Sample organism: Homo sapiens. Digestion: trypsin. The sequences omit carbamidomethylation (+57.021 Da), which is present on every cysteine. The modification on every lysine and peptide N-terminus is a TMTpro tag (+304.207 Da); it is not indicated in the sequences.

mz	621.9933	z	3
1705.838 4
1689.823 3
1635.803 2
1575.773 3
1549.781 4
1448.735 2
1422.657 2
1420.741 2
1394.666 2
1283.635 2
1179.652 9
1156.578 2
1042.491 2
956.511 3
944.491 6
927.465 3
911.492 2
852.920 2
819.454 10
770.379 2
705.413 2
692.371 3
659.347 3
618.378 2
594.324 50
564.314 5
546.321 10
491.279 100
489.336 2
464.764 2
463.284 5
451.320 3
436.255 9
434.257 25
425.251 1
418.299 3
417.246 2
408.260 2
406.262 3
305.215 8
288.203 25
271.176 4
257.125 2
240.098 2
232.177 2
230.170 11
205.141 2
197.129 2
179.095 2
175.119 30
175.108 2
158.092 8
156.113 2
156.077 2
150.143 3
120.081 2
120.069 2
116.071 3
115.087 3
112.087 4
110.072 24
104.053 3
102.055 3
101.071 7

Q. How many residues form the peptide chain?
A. Residues: 12.

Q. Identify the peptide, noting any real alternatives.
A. MQQLDRENQELR
Chance of being right: 99%

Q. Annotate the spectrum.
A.
- 175.119: y_1
- 288.203: y_2
- 417.246: y_3
- 659.347: y_5
- 944.491: y_7
- 436.255: b_1
- 564.314: b_2
- 692.371: b_3
- 158.092: y_1-NH3
- 271.176: y_2-NH3
- 770.379: y_6-H2O
- 927.465: y_7-NH3
- 1042.491: y_8-NH3
- 1283.635: y_10-NH3
- 408.260: a_1
- 101.071: imm(Q)
- 102.055: imm(E)
- 104.053: imm(M)
- 112.087: imm(R-NH3)
- 305.215: whole tag

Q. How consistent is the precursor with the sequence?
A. theoretical_mz=621.9937; error=-0.7 ppm.

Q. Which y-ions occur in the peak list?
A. y1, y2, y3, y5 and y7.

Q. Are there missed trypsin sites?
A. No cut occurred after R6, so the count is 1.